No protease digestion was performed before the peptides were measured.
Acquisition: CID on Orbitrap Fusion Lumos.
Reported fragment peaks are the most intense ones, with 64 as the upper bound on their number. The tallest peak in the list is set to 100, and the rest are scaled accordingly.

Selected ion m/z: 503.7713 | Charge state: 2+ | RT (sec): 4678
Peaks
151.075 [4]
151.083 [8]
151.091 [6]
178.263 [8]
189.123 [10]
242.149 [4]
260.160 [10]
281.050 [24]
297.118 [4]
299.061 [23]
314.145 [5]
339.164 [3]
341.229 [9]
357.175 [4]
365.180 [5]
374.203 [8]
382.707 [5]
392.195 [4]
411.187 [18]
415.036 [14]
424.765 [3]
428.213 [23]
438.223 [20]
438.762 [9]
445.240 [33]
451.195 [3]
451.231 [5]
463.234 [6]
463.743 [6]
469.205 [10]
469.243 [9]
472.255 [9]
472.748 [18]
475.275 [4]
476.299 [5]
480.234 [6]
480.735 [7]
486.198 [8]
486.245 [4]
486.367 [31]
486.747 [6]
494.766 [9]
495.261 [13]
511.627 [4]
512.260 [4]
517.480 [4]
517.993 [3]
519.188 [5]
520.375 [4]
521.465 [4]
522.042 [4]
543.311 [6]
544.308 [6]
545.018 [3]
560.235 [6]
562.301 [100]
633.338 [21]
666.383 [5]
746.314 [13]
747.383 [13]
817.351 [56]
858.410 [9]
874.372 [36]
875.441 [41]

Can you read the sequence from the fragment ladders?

With m/z 503.7713 and charge 2+, the precursor has a neutral mass of 1005.528 Da.

Series: y; read from: C-terminus; start: water plus a proton (19.018):
y2 260.160: +241.142 = maybe L/I + Q; order not shown
y3 374.203: +114.043 = N
y4 445.240: +71.037 = A
y5 544.308: +99.068 = V
From the final y ion to the whole peptide (MH+): 462.23 = a gap that this step does not resolve

b ions: N-terminus first, starting mass one proton (1.007):
b? 392.195: +391.188 = a gap that this step does not resolve
b? 463.234: +71.039 = A
b? 562.301: +99.067 = V
b? 633.338: +71.037 = A
b? 747.383: +114.045 = N
b? 875.441: +128.058 = Q
Remaining mass between the last b ion and MH+ - H2O: 113.08 = L/I

From these steps alone: <391.188>AVANQL. Leu and Ile weigh the same, so both are written L.

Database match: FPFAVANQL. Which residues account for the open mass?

391.188 = FPF (calculated 391.190)
The peptide's calculated mass is 1005.528 Da.

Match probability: 99%
Identified fragments:
- y2-H2O, 242.149
- y2, 260.160
- internal-ANQ, 314.145
- y3-NH3, 357.175
- y3, 374.203
- b3, 392.195
- y4-NH3, 428.213
- y4, 445.240
- b4, 463.234
- precursor-H2O^2, 494.766
- precursor-NH3^2, 495.261
- y5, 544.308
- b5, 562.301
- b6, 633.338
- b7, 747.383
- b8-NH3, 858.410
- b8, 875.441
Looks chimeric with: FPAEDWAGL/2 at m/z 503.24, with y2 189.123, b5 560.235, b6 746.314, b7 817.351, b8 874.372